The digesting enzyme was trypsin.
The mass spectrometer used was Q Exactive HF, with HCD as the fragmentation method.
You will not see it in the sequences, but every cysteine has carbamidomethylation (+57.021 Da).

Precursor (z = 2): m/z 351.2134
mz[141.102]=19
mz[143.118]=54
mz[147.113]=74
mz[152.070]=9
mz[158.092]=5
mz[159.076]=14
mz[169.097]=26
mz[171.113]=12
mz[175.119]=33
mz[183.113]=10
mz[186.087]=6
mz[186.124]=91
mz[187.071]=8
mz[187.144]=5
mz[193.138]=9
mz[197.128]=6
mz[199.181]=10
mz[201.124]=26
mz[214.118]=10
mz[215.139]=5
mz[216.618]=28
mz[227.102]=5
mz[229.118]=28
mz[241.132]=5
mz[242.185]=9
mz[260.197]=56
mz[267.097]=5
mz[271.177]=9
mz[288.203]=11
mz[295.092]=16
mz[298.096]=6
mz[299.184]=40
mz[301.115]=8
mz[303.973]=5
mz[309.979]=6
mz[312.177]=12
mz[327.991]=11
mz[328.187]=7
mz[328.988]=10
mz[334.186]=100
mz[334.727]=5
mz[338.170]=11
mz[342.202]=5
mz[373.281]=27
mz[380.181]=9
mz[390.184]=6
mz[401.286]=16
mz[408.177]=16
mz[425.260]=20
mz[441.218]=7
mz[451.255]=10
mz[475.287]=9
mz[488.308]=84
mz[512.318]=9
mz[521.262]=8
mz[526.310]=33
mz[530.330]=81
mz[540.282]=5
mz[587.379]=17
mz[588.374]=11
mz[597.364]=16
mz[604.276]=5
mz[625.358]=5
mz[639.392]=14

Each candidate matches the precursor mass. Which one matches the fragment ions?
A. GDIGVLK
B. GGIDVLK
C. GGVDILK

GGVDILK, candidate C.

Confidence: firm, 98%
Peak annotations:
147.113 → y1
186.124 → a3
214.118 → b3
242.185 → y2-18
260.197 → y2
328.187 → int VDI
342.202 → int DIL
373.281 → y3
488.308 → y4
587.379 → y5